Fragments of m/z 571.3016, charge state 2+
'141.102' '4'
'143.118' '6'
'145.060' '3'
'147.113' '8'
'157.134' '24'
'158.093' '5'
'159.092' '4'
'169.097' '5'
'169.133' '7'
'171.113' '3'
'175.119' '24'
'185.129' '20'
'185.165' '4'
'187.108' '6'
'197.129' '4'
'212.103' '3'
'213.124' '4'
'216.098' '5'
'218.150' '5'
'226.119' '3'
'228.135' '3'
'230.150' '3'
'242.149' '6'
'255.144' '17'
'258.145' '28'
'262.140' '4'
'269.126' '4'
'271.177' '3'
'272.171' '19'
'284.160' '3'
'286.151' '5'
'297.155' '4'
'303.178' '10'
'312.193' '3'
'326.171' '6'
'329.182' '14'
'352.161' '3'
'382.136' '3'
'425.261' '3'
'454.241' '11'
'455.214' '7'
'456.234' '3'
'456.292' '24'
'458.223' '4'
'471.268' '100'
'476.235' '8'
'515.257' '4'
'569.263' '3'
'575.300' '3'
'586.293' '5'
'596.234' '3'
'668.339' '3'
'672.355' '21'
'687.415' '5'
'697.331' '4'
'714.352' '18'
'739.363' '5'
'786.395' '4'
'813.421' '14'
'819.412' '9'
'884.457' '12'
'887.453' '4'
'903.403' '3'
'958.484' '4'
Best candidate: SGLAVQDPAQR (confident, 99%)
Chemical formula: C47H80N16O17
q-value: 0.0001
Protein match: UBX domain-containing protein 1 (MMYC01_208830, A0A175VRE8)
Position in protein: 134-144
Order not fixed by the main ion series: S1-G2, P8-A9
What each peak is: 141.102 int(PA-CO), 143.118 int(GL-CO), 145.060 b2, 157.134 int(LA-CO), 158.093 y1-NH3, 169.097 int(PA), 171.113 int(GL), 175.119 y1, 185.129 int(LA), 228.135 int(VQ), 230.150 a3, 242.149 int(GLA), 258.145 b3, 286.151 y2-NH3, 297.155 int(PAQ), 303.178 y2, 329.182 b4, 454.241 y4-NH3, 471.268 y4, 569.263 y5-NH3, 586.293 y5, 697.331 y6-NH3, 714.352 y6, 813.421 y7, 884.457 y8

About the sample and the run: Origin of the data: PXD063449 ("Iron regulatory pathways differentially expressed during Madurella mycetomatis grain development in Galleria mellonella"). The biological source of the sample is Madurella mycetomatis. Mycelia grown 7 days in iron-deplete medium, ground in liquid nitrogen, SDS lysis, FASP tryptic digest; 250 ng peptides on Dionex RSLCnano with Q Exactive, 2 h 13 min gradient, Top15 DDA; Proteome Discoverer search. The digest was prepared with trypsin. The instrument in this experiment was Q Exactive; ions were fragmented by HCD.